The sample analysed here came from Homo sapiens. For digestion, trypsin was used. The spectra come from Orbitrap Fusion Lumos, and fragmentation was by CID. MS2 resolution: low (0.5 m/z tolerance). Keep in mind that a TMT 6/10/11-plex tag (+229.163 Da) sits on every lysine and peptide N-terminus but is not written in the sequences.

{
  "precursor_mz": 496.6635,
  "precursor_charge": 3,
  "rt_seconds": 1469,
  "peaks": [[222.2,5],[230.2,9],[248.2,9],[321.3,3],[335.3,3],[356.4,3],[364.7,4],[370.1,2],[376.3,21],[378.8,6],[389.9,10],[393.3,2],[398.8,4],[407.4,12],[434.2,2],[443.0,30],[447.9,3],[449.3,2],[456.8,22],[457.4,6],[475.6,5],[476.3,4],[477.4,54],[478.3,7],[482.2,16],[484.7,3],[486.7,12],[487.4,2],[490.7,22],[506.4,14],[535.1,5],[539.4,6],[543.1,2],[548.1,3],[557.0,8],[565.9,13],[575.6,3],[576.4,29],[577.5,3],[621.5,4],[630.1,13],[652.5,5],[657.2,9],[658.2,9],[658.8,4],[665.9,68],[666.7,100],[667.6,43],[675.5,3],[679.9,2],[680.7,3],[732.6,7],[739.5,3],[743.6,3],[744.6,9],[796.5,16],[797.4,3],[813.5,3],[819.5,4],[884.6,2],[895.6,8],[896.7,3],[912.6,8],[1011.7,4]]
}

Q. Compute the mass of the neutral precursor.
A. Mass (neutral) 1486.969 Da, computed as (m/z − 1.00728) × 3.

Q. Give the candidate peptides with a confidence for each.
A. GRILSGVVTK
Assignment confidence: secure

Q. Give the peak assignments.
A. b2++ (222.2); b4++ (335.3); y1 (376.3); b5++ (378.8); b6++ (407.4); b7++ (456.8); y2 (477.4); y2 iso1 (478.3); precursor-H2O+++ (490.7); b8++ (506.4); b3-NH3 (539.4); b9++ (557.0); y3 (576.4); y3 iso1 (577.5); y4 (675.5); y5 (732.6); b6-NH3 (796.5); b6-NH3 iso1 (797.4); b6 (813.5); y6 (819.5); b7-NH3 (895.6); b7-NH3 iso1 (896.7); b7 (912.6); b8 (1011.7)

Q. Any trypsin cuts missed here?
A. 1 altogether: after R2.